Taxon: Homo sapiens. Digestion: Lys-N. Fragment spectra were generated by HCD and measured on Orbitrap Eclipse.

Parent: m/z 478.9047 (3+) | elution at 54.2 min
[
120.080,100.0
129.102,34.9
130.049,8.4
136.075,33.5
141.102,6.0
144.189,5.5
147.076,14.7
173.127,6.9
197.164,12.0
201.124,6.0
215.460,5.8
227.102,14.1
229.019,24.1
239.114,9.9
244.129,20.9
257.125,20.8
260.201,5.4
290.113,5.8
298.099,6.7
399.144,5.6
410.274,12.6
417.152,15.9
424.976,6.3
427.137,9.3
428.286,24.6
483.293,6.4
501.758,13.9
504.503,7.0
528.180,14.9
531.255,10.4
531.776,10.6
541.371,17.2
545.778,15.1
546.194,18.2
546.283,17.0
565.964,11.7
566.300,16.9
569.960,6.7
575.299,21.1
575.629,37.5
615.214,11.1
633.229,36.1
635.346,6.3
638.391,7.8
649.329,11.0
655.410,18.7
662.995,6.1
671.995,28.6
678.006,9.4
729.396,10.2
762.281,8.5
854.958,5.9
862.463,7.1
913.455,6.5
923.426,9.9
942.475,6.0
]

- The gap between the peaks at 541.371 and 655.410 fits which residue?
  With a residue mass of 114.043, asparagine (N) matches the gap of 114.039.

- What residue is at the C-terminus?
  Residue: threonine (T).

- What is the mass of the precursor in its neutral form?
  From (m/z − 1.00728) × 3 we get 1433.692 Da.

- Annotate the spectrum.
  257.125 is y2 | 417.152 is y3 | 546.194 is y4 | 633.229 is y5 | 428.286 is b4 | 541.371 is b5 | 655.410 is b6 | 239.114 is y2-H2O | 399.144 is y3-H2O | 528.180 is y4-H2O | 615.214 is y5-H2O | 762.281 is y6-H2O | 410.274 is b4-H2O | 638.391 is b6-NH3 | 649.329 is b11-H2O++ | 173.127 is int. LS-CO | 201.124 is int. LS | 427.137 is int. EC[Carbamidomethyl]H | 120.080 is Imm-F

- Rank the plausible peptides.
  KVLSLNFSEC[Carbamidomethyl]HT, 0.99

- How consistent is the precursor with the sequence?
  The mass error is -3.5 ppm, as the calculated m/z is 478.9064.

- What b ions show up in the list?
  b4, b5 and b6.

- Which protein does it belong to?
  Ras GTPase-activating protein-binding protein 2 (G3BP2, Q9UN86), residues 64 to 75.